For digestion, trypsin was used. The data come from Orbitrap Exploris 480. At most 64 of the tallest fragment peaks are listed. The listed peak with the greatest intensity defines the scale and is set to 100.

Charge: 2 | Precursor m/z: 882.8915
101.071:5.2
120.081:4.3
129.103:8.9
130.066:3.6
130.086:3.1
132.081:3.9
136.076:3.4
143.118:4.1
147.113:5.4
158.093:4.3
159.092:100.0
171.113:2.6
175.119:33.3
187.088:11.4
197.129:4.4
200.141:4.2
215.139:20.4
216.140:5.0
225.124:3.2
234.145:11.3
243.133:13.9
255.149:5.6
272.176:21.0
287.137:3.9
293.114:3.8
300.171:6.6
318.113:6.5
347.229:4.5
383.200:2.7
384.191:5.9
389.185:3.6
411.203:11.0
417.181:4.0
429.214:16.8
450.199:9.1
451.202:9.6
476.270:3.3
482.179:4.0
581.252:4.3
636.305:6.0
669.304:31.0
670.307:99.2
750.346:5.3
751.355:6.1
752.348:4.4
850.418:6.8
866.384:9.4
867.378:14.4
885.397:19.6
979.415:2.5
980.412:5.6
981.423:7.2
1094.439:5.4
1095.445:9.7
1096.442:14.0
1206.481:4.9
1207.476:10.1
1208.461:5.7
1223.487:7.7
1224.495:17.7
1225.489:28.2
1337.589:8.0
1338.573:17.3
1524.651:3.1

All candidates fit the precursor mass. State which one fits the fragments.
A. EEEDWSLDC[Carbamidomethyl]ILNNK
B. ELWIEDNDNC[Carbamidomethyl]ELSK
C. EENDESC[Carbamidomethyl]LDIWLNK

Answer B: ELWIEDNDNC[Carbamidomethyl]ELSK. Matching b and y ions: 1 for A, 11 for B and 1 for C.

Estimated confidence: confident
Annotated peaks:
129.10,y1-H2O
130.09,y1-NH3
147.11,y1
159.09,immonium W
215.14,a2
216.14,a2 isotope
225.12,b2-H2O
234.15,y2
243.13,b2
347.23,y3
411.20,b3-H2O
429.21,b3
476.27,y4
636.31,y5
750.35,y6
979.42,y8
1094.44,y9
1223.49,y10